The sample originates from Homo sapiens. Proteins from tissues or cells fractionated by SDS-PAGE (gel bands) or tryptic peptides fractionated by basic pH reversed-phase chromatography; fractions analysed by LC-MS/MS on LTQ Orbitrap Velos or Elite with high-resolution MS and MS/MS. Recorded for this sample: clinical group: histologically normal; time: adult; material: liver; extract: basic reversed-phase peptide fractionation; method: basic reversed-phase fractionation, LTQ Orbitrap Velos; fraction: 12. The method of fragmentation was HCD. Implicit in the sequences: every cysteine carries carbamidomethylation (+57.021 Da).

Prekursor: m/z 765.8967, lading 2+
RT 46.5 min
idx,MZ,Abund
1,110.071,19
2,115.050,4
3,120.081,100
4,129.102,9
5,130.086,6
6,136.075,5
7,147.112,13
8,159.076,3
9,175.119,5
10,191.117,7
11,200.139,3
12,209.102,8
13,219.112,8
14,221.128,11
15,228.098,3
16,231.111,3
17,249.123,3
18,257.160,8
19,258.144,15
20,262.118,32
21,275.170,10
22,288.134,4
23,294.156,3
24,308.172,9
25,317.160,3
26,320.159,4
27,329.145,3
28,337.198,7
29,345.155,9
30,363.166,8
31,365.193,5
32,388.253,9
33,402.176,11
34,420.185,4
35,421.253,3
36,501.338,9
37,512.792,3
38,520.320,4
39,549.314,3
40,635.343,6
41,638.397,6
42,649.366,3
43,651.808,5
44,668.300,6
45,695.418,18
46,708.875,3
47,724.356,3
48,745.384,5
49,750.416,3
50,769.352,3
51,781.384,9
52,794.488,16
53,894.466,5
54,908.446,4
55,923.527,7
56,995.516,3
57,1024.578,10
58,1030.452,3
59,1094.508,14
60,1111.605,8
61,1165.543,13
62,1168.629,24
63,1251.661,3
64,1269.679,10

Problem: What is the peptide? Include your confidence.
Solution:
* (carb)-AFTGSTEVGHLIQK: near certain, 99%

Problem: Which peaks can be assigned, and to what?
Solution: 120.081 [Imm-F]; 262.118 [b(2)]; 1168.629 [y(11)]; 110.071 [Imm-H]; 695.418 [y(6)]; 794.488 [y(7)]; 258.144 [y(2)-NH3]; 147.112 [y(1)]; 221.128 [internal-FT-CO]; 402.176 [b(4)-H2O]; 1024.578 [y(9)]; 275.170 [y(2)]; 1269.679 [y(12)]; 345.155 [b(3)-H2O]; 501.338 [y(4)]; 129.102 [y(1)-H2O]; 388.253 [y(3)]; 308.172 [internal-GHL]; 257.160 [y(2)-H2O]; 363.166 [b(3)]; 1111.605 [y(10)]; 923.527 [y(8)]; 130.086 [y(1)-NH3]; 635.343 [y(12)++]; 638.397 [y(5)]; 115.050 [b(1)]; 420.185 [b(4)]; 1251.661 [y(12)-H2O]; 231.111 [internal-FT-H2O]; 512.792 [y(9)++]; 249.123 [internal-FT]; 421.253 [internal-GHLI]; 708.875 [y(13)++]; 159.076 [internal-TG]; 294.156 [internal-VGH]; 1030.452 [b(10)]

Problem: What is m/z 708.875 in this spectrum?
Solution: Assignment for m/z 708.875: y(13)++, i.e. the last 13 residues (FTGSTEVGHLIQK), charge 2+.

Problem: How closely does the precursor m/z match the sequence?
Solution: Calculated m/z: 765.8992; error: -3.2 ppm.